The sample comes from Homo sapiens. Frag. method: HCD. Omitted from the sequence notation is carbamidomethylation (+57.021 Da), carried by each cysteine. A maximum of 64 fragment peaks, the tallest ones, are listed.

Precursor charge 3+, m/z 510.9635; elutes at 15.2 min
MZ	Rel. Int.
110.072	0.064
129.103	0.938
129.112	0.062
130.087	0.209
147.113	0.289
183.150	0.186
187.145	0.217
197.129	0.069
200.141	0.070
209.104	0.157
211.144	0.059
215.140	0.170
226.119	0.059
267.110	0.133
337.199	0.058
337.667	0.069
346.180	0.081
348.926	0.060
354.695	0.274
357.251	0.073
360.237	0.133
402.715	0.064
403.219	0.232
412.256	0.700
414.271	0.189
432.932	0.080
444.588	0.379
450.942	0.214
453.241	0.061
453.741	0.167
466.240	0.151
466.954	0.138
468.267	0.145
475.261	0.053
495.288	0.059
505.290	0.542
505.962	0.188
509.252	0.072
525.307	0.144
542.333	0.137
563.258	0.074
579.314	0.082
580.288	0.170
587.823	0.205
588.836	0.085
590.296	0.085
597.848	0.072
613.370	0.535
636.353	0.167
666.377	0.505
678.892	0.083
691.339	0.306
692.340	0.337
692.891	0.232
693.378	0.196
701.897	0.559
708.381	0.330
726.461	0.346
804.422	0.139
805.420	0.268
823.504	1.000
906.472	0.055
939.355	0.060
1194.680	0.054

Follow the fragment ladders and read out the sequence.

A neutral mass of 1529.869 Da follows from the precursor at m/z 510.9635 with charge 3+.

y ions, from the C-terminus, starting at water plus a proton (19.018):
y1 147.113: +128.095 = K
y3 357.251: +210.138 = perhaps L/I + P (order unknown)
y4 414.271: +57.020 = G
y5 542.333: +128.062 = Q
y6 613.370: +71.037 = A
y7 726.461: +113.091 = L/I
y8 823.504: +97.043 = P
y ion 1194.680: +371.176 = an unread stretch
Between the last y ion and the whole peptide (MH+): 336.20 = an unread stretch

The b-ion series, read from the N-terminus, with a start of 1.007 (one proton):
b2 200.141: +199.134 = perhaps A + K (order unknown)
b3 337.199: +137.058 = H
b4 466.240: +129.041 = E
b5 580.288: +114.048 = N
b6 708.381: +128.093 = K

Sequence with mass gaps: [gap 199.134]HENKPLAQG[gap 210.138]K. I and L are not distinguished.

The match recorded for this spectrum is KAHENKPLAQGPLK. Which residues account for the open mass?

- KA: calculated 199.132, observed 199.134
- PL: calculated 210.137, observed 210.138
Calculated mass 1529.868 Da; observed 1529.869 Da.

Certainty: high, 99%
Labelled peaks:
  110.072 imm(H)
  129.103 y1-H2O
  130.087 y1-NH3
  147.113 y1
  183.150 PL-CO internal
  200.141 b2
  209.104 AH internal
  211.144 PL internal
  267.110 HE internal
  337.199 b3
  346.180 b6-NH3(2+)
  354.695 b6(2+)
  357.251 y3
  403.219 b7(2+)
  412.256 y8(2+)
  414.271 y4
  444.588 y12(3+)
  466.240 b4
  468.267 y13(3+)
  495.288 b9(2+)
  505.290 parent-NH3(3+)
  509.252 HENK internal
  525.307 y5-NH3
  542.333 y5
  563.258 b5-NH3
  579.314 b11-NH3(2+)
  580.288 b5
  587.823 b11(2+)
  588.836 y11-H2O(2+)
  597.848 y11(2+)
  613.370 y6
  636.353 b12(2+)
  666.377 y12(2+)
  692.891 b13(2+)
  693.378 y13-NH3(2+)
  701.897 y13(2+)
  708.381 b6
  726.461 y7
  823.504 y8
  1194.680 y11